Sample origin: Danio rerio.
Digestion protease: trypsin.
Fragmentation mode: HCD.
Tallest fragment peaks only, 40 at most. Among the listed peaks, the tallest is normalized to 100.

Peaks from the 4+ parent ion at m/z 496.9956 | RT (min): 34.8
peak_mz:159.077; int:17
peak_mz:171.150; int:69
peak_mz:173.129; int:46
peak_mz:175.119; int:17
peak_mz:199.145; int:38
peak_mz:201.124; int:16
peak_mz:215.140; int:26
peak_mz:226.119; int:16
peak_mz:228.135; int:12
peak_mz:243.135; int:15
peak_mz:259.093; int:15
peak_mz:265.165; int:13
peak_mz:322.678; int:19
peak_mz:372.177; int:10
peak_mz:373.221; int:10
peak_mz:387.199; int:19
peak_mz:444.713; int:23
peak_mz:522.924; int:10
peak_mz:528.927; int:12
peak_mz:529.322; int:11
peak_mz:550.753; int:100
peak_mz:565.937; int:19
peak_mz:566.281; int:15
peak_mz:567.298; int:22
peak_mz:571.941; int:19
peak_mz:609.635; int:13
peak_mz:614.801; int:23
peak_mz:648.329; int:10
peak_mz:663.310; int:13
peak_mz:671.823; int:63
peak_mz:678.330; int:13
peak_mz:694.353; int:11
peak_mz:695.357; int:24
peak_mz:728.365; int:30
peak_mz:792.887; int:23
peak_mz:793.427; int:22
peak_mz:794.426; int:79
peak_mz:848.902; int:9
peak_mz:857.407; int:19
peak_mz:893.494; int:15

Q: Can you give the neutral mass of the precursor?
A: Applying (m/z − 1.00728) × 4 yields 1983.953 Da.

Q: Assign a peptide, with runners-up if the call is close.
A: ASLEEINKPDDEDRPTR
Match confidence: 99%

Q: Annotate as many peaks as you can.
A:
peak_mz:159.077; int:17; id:b2
peak_mz:171.150; int:69; id:unassigned
peak_mz:173.129; int:46; id:internal SL-CO
peak_mz:175.119; int:17; id:y1
peak_mz:199.145; int:38; id:unassigned
peak_mz:201.124; int:16; id:internal SL
peak_mz:215.140; int:26; id:internal LE-CO
peak_mz:226.119; int:16; id:unassigned
peak_mz:228.135; int:12; id:internal IN
peak_mz:243.135; int:15; id:internal LE
peak_mz:259.093; int:15; id:internal EE
peak_mz:265.165; int:13; id:y4^2
peak_mz:322.678; int:19; id:y5^2
peak_mz:372.177; int:10; id:internal LEE
peak_mz:373.221; int:10; id:y3
peak_mz:387.199; int:19; id:y6^2
peak_mz:444.713; int:23; id:y7^2
peak_mz:522.924; int:10; id:unassigned
peak_mz:528.927; int:12; id:y13^3
peak_mz:529.322; int:11; id:y4
peak_mz:550.753; int:100; id:y9^2
peak_mz:565.937; int:19; id:unassigned
peak_mz:566.281; int:15; id:unassigned
peak_mz:567.298; int:22; id:unassigned
peak_mz:571.941; int:19; id:y14^3
peak_mz:609.635; int:13; id:y15^3
peak_mz:614.801; int:23; id:y10^2
peak_mz:648.329; int:10; id:unassigned
peak_mz:663.310; int:13; id:y11-NH3^2
peak_mz:671.823; int:63; id:y11^2
peak_mz:678.330; int:13; id:unassigned
peak_mz:694.353; int:11; id:unassigned
peak_mz:695.357; int:24; id:unassigned
peak_mz:728.365; int:30; id:y12^2
peak_mz:792.887; int:23; id:y13^2
peak_mz:793.427; int:22; id:unassigned
peak_mz:794.426; int:79; id:unassigned
peak_mz:848.902; int:9; id:y14-NH3^2
peak_mz:857.407; int:19; id:y14^2
peak_mz:893.494; int:15; id:unassigned